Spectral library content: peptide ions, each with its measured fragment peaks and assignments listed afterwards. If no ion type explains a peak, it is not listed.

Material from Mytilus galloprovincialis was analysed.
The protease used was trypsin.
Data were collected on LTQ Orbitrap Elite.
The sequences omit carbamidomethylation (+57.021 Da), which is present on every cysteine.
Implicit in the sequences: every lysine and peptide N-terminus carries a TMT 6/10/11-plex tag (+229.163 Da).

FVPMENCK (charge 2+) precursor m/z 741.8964
(133.043, 7%) "imm. C(cam)"
(230.170, 100%) "intact tag"
(349.243, 29%) "a1"
(376.275, 19%) "y1"
(377.237, 53%) "b1"
(448.313, 14%) "a2"
(476.306, 40%) "b2"
(536.306, 13%) "y2"
(779.386, 10%) "y4"
(910.437, 12%) "y5"
(1007.483, 80%) "y6"
(1106.543, 19%) "y7"
How sure: 99%

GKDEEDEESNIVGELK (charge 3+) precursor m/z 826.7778
(230.170, 32%) "intact tag"
(376.276, 28%) "y1"
(489.360, 22%) "y2"
(618.400, 17%) "y3"
(675.423, 100%) "y4"
(759.477, 5%) "b3"
(774.492, 78%) "y5"
(887.572, 12%) "y6"
(1132.588, 14%) "b6"
(1261.630, 14%) "b7"
(1390.663, 10%) "b8"
(1591.745, 23%) "b10"
How sure: 99%

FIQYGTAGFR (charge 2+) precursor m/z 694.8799
(120.081, 31%) "imm. F"
(136.076, 16%) "imm. Y"
(175.119, 19%) "y1"
(230.170, 100%) "intact tag"
(305.161, 10%) "y2-NH3"
(349.244, 16%) "a1"
(362.183, 7%) "y3-NH3"
(377.239, 30%) "b1"
(490.322, 19%) "b2"
(608.314, 16%) "y6"
(618.380, 45%) "b3"
(771.377, 19%) "y7"
(781.445, 11%) "b4"
(838.466, 20%) "b5"
(882.415, 12%) "y8-NH3"
(899.441, 29%) "y8"
(939.512, 10%) "b6"
(1012.524, 29%) "y9"
(1067.569, 7%) "b8"
How sure: 99%

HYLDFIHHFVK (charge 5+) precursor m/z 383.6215
(110.071, 100%) "imm. H"
(120.081, 60%) "imm. F"
(136.076, 21%) "imm. Y"
(230.170, 9%) "intact tag"
(247.130, 3%) "int. HH-CO"
(275.126, 3%) "int. HH"
(339.234, 3%) "a1"
(367.229, 20%) "b1"
(376.276, 46%) "y1"
(475.344, 6%) "y2"
(513.243, 2%) "int. DFIH"
(530.293, 10%) "b2"
(622.411, 8%) "y3"
(643.376, 3%) "b3"
(758.404, 32%) "b4"
(905.474, 29%) "b5"
(990.560, 3%) "a6"
(1018.557, 26%) "b6"
How sure: 99%